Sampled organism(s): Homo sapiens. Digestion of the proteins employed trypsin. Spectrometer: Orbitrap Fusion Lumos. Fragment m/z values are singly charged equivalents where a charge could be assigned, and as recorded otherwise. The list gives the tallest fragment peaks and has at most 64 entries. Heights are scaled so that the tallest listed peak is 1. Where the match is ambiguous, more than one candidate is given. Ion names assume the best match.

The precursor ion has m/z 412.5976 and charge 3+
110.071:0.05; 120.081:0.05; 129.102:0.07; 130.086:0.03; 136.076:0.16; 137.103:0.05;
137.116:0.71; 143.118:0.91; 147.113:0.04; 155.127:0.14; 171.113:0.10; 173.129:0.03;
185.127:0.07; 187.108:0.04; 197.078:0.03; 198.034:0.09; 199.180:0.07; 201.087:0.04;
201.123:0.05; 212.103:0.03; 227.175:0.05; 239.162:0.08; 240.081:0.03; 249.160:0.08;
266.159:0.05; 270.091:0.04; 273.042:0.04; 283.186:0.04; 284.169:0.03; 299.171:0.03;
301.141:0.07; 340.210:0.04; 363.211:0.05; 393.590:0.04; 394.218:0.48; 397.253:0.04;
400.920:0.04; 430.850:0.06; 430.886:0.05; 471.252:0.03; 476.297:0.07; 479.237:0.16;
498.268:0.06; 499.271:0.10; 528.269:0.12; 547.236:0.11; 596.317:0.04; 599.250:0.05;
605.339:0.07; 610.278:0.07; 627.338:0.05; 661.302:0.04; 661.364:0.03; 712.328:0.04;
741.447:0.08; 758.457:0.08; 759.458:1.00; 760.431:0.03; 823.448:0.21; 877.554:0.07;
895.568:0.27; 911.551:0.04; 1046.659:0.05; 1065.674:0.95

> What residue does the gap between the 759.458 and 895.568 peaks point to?
The spacing comes out at 136.110. That corresponds to lysine (K) with a heavy SILAC label, residue mass 136.109.

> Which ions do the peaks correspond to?
* 155.127 = y1
* 284.169 = y2
* 397.253 = y3
* 759.458 = y6
* 895.568 = y7
* 1065.674 = y9
* 393.590 = y10^3
* 171.113 = b2
* 137.116 = y1-H2O
* 266.159 = y2-H2O
* 741.447 = y6-H2O
* 877.554 = y7-H2O
* 143.118 = a2
* 363.211 = int. K[Label:13C(6)15N(2)]PE
* 476.297 = int. LK[Label:13C(6)15N(2)]PE
* 605.339 = int. PEK[Label:13C(6)15N(2)]LE

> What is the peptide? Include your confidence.
GLGLK[Label:13C(6)15N(2)]PEK[Label:13C(6)15N(2)]LEK[Label:13C(6)15N(2)]
Reliability: secure